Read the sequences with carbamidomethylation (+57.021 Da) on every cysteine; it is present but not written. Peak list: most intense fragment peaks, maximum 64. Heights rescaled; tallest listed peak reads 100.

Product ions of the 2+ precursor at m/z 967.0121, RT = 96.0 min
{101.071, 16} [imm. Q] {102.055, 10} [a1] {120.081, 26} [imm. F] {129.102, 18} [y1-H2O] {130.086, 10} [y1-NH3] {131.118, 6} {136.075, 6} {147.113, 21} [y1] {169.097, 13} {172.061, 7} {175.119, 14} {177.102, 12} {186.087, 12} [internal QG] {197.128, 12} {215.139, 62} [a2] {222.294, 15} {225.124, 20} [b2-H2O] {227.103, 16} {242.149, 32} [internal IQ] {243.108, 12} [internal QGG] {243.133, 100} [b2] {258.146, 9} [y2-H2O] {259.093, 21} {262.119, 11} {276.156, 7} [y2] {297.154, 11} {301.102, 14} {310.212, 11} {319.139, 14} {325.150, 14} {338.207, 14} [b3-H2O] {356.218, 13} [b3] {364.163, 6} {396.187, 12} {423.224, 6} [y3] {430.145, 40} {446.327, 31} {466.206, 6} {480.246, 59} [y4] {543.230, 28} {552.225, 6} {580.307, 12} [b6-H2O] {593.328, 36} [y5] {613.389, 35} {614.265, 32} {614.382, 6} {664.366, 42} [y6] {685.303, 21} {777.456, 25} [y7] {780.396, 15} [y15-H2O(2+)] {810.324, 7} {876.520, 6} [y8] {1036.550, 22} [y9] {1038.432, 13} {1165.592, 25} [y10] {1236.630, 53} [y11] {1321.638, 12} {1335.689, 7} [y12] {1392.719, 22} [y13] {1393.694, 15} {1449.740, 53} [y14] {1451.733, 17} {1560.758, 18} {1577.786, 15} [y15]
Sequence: Q(deam)LIQGGVAECVLALGFEK
Est. probability: 99%
Chemical formula: C86H141N21O27S
Share of listed intensity explained: 61%
Species: Homo sapiens
Order not fixed by the main ion series: Q1-L2

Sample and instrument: The sample under study is from Homo sapiens. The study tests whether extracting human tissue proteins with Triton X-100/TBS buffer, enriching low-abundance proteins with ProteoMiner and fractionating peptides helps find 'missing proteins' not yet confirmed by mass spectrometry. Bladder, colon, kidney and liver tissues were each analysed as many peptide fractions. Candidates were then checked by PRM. Peptides were generated by digestion with trypsin. Peptide fragmentation: HCD.